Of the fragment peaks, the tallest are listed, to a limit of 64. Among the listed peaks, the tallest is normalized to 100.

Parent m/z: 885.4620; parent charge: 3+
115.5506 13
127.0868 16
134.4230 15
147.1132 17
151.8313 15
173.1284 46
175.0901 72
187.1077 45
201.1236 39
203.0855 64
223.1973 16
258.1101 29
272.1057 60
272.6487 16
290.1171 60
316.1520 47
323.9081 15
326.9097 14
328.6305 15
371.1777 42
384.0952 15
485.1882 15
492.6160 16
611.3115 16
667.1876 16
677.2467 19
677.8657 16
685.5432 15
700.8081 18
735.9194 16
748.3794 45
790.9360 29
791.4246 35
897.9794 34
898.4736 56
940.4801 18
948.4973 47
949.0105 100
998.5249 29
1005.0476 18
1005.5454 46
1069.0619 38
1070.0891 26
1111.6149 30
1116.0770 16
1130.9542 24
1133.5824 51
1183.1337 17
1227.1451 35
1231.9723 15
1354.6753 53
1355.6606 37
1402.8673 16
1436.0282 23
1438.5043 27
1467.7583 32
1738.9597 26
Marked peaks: 147.1132 y1 +K, 748.3794 y8, 998.5249 y10 +LH, 1111.6149 y11 +I, 1354.6753 y13 +NE, 1467.7583 y14 +I, 790.9360 y15++ +L, 897.9794 y17++ +DV, 948.4973 y18++ +T, 1005.0476 y19++ +L, 1069.0619 y20++ +Q, 1133.5824 y21++ +E, 1183.1337 y22++ +V, 203.0855 b2 +AM, 290.1171 b3 +S, 272.1057 b3-H2O, 371.1777 b4-H2O, 175.0901 a2, 173.1284 int SI-CO, 187.1077 int SV, 201.1236 int SI, 258.1101 int EQ, 316.1520 int SVE, 898.4736 y17++ iso1
Candidate: AMSVEQLTDVLINEILHGADGTSIK - 99%
PTMs: none
Precursor mass error: +0.3 ppm
Backbone bonds with an ion: 14 of 24
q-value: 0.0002
Protein match: N-acetyltaurine hydrolase (Pter, Q60866)
Protein positions: 139-163
Precursor neutral mass: 2653.364 Da
Order taken from the database: A1-M2, D9-V10, N13-E14, L16-H17, G18-I24

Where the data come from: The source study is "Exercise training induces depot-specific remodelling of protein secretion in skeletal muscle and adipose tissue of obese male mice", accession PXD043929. Taxon: Mus musculus. Sample details: material: visceral (epididymal) adipose tissue explant secretome; treatment: exercise training; health: obese; medium: EX-CELL 325 PF CHO serum-free medium. The digest was prepared with trypsin.